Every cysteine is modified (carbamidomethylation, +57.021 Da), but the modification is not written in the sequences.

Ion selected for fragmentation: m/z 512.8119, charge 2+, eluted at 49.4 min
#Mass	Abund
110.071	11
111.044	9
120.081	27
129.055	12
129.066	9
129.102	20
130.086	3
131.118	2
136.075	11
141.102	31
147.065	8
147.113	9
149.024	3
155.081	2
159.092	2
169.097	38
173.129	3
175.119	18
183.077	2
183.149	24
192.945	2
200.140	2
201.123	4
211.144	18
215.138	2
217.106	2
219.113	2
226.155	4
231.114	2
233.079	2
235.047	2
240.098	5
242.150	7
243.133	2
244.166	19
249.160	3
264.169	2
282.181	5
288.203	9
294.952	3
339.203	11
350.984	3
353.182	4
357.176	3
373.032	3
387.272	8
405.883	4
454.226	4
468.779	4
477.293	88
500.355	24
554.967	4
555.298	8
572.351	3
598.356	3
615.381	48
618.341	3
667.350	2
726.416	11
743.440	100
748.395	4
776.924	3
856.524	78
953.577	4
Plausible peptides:
- APLQDLVIR - 99%
Mods: none | Elemental formula: C46H81N13O13 | Theoretical neutral mass: 1023.6077 Da | Bond coverage: 8 of 8 | From protein: Trehalase (TREH, O43280) | Protein positions: 469-477 | Measured neutral mass: 1023.609 Da | Residues the ladder does not order: none
Interpreted peaks:
- 141.102: a(2)
- 169.097: b(2)
- 175.119: y(1)
- 183.149: int. PL-CO
- 211.144: int. PL
- 242.150: int. LQ
- 264.169: b(3)-H2O
- 282.181: b(3)
- 288.203: y(2)
- 339.203: int. PLQ
- 357.176: int. LQD
- 387.272: y(3)
- 454.226: int. PLQD
- 468.779: y(8)-NH3²⁺
- 477.293: y(8)²⁺
- 500.355: y(4)
- 598.356: y(5)-NH3
- 615.381: y(5)
- 726.416: y(6)-NH3
- 743.440: y(6)
- 856.524: y(7)
- 953.577: y(8)

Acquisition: Taxonomy: Homo sapiens. Acquired with HCD fragmentation.